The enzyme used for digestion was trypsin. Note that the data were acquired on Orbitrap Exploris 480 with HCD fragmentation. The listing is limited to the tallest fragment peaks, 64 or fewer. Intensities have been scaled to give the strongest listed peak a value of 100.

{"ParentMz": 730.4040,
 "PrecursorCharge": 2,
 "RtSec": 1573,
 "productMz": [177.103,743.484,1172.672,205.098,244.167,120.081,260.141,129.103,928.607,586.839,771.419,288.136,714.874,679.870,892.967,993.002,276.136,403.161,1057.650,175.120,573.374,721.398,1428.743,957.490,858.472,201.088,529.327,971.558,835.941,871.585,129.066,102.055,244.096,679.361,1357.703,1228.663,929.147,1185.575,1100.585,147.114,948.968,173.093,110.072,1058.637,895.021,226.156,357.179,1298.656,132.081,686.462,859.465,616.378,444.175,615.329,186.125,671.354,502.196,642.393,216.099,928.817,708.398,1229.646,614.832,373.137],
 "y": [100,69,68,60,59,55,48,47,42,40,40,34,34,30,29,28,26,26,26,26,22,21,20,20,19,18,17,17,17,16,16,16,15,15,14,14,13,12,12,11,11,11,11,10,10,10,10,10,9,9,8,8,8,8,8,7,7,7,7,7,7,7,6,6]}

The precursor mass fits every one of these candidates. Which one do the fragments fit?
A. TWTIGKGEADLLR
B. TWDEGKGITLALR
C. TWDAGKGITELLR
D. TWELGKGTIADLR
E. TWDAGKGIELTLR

Option B: TWDEGKGITLALR.

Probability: 0.99
Fragment annotation: 175.120 = y1; 573.374 = y5; 686.462 = y6; 743.484 = y7; 871.585 = y8; 928.607 = y9; 1057.650 = y10; 529.327 = y10^2; 1172.672 = y11; 586.839 = y11^2; 679.870 = y12^2; 288.136 = b2; 403.161 = b3; 671.354 = y12-NH3^2; 260.141 = a2; 721.398 = parent-H2O^2; 102.055 = immonium E